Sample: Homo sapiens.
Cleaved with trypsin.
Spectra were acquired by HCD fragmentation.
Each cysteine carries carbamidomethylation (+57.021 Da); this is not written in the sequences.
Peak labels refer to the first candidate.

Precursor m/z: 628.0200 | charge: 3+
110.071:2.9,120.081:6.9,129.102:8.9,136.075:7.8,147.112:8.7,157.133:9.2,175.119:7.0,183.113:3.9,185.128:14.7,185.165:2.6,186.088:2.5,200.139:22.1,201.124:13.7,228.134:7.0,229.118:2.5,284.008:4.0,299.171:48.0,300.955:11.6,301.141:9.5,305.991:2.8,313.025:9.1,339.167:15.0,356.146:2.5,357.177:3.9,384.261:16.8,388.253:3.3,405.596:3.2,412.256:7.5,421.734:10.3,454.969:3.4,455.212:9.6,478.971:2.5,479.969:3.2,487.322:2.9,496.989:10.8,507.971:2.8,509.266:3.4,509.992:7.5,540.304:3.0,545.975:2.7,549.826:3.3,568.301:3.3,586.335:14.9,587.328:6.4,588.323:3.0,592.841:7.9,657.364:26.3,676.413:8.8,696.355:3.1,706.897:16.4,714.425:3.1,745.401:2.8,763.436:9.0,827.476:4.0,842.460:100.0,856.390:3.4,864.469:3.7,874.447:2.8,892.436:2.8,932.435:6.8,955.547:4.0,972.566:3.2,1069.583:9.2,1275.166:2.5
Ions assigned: y1-18 = 129.102, y1 = 147.112, y4^2 = 228.134, internal-DIQ = 357.177, y7^2 = 421.734, y7 = 842.460, y8 = 955.547
Candidate peptides:
* KVKVNKDDIQKMNPPK [leaning, 70%]
Precursor neutral mass: 1881.038 Da